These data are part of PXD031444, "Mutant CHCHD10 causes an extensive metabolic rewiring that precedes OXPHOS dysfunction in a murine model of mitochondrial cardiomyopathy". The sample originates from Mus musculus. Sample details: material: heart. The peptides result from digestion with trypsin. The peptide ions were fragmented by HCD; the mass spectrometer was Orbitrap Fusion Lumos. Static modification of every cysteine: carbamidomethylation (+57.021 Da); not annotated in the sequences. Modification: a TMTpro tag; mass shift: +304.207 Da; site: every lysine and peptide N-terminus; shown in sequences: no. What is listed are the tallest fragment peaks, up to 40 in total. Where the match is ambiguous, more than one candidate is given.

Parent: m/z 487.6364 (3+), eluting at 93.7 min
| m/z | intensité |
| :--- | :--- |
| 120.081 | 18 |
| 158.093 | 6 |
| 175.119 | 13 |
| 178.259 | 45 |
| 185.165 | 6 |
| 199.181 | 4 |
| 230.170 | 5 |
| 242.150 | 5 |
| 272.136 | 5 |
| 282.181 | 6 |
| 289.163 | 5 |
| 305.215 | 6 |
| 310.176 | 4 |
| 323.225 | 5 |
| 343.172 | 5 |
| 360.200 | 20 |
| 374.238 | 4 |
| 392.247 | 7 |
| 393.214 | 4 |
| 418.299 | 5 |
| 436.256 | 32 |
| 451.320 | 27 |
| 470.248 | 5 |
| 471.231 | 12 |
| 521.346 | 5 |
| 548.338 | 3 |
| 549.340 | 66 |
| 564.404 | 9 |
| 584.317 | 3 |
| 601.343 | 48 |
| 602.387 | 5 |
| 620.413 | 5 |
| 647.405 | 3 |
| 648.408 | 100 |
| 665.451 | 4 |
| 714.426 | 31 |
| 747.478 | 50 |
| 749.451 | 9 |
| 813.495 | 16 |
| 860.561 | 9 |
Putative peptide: MLVVLLQANR - very strong
Modifications: only the fixed ones
Formula: C59[13C]7H118N16[15N]2O16S
Theoretical neutral mass: 1459.8869 Da
Precursor mass error: +0.3 ppm
Bonds covered: 8 of 9
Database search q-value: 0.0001
From protein: Annexin A5 (Anxa5, P48036)
Observed mass: 1459.887 Da
Order not fixed by the main ion series: L6-Q7
Peak labels: 648.408 (b3); 549.340 (b2); 747.478 (b4); 601.343 (y5); 436.256 (b1); 714.426 (y6); 360.200 (y3); 813.495 (y7); 175.119 (y1); 471.231 (y4-NH3); 860.561 (b5); 305.215 (whole tag); 158.093 (y1-NH3); 272.136 (y2-NH3); 620.413 (a3); 242.150 (int. LQ); 289.163 (y2); 470.248 (y4-H2O); 343.172 (y3-NH3); 521.346 (a2); 584.317 (y5-NH3)